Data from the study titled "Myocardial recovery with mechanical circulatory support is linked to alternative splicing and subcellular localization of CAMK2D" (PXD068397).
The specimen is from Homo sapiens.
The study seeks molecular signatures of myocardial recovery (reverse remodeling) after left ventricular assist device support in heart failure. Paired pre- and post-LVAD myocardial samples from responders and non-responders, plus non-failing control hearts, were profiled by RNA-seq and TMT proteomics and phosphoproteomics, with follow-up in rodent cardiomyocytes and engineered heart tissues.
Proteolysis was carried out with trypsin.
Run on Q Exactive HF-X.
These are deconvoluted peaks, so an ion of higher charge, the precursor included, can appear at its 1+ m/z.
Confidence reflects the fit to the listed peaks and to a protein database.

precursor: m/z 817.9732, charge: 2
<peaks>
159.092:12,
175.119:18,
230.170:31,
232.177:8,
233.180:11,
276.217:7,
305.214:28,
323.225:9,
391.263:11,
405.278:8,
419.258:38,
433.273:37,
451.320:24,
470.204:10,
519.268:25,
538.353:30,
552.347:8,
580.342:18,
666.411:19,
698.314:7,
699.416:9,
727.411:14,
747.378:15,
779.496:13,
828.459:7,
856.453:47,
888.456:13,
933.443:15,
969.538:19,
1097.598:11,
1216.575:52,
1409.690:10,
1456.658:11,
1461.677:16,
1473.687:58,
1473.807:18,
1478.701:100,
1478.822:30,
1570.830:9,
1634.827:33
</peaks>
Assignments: y1 (451.320) | y2 (538.353) | y3 (666.411) | y4 (779.496) | b1 (433.273) | b2 (580.342) | b3 (727.411) | b4 (856.453) | b5 (969.538) | b6 (1097.598) | a1 (405.278) | a2 (552.347) | a3 (699.416) | a4 (828.459) | whole tag (305.214)
Peptide call: [+304.2071]-QFFEIQSK[+304.2071]
Probability: 99%
PTMs: a TMTpro tag on the N-terminus and a TMTpro tag on K8
Chemical formula: C64[13C]14H121N13[15N]4O20
Backbone bonds with an ion: 7 of 7
Residues whose order the peaks leave open: none